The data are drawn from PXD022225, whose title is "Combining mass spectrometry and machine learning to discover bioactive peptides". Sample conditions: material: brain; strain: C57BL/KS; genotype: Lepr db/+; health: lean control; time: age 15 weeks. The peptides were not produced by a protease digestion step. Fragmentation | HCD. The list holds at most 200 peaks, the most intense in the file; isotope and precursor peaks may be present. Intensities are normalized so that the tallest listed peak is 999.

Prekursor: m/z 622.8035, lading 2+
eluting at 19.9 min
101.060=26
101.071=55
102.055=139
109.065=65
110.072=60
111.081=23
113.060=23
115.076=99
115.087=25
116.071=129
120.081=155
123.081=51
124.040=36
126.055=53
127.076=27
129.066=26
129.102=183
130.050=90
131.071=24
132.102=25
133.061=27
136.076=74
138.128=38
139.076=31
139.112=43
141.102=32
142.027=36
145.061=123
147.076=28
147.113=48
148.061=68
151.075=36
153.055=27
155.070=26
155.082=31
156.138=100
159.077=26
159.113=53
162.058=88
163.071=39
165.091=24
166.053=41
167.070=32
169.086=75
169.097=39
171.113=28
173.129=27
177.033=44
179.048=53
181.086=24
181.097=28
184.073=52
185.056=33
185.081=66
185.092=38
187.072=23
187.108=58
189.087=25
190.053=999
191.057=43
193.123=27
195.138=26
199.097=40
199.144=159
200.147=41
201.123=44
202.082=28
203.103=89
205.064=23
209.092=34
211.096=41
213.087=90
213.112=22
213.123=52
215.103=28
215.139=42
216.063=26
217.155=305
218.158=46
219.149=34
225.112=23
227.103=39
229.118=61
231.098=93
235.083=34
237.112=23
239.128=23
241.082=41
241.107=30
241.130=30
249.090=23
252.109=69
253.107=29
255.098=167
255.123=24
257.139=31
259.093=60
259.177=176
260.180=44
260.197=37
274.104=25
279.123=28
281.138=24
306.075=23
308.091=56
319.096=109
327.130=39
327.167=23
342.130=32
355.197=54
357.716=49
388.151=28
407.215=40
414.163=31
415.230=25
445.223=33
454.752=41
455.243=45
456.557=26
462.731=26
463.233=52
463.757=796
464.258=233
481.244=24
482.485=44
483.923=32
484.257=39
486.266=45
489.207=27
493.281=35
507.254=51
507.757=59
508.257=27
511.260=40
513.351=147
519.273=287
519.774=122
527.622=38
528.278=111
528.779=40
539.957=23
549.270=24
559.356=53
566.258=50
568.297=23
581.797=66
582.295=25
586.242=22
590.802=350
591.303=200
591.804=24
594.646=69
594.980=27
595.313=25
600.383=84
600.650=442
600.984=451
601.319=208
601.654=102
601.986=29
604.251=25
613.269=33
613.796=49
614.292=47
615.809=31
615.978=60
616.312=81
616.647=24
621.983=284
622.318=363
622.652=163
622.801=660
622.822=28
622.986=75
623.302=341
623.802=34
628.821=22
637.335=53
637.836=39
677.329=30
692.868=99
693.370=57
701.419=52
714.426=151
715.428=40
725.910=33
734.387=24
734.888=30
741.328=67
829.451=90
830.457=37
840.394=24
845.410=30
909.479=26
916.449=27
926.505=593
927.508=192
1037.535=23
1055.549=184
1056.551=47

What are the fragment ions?
190.053: b1, 463.757: y8²⁺, 622.801: p²⁺, 926.505: y8, 590.802: p-CH4SO²⁺, 623.302: p²⁺ 13C, 519.273: y9-H2O²⁺, 464.258: y8²⁺ 13C, 591.303: p-CH4SO²⁺ 13C, 927.508: y8 13C, 1055.549: y9, 255.098: b2-CH4SO, 714.426: y6, 513.351: y4, 102.055: E immonium, 519.774: y9-H2O²⁺ 13C, 528.278: y9²⁺, 319.096: b2, 829.451: y7, 162.058: a1, 600.383: y5, 357.716: y6²⁺, 613.796: p-H2O²⁺, 1056.551: y9 13C, 614.292: p-H2O²⁺ 13C, 455.243: y8-NH3²⁺, 191.057: b1 13C, 454.752: y8-H2O²⁺, 715.428: y6 13C, 528.779: y9²⁺ 13C, 327.130: internal PDN, 260.197: y2, 830.457: y7 13C, 623.802: p²⁺ 13C2, 342.130: internal EPD, 414.163: internal PDNS, 388.151: a3, 909.479: y8-NH3, 132.102: y1, 415.230: y7²⁺, 591.804: p-CH4SO²⁺ 13C2, 1037.535: y9-H2O

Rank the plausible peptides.
(ac)-M(ox)EPDNSPRKI
Probability correct: 99%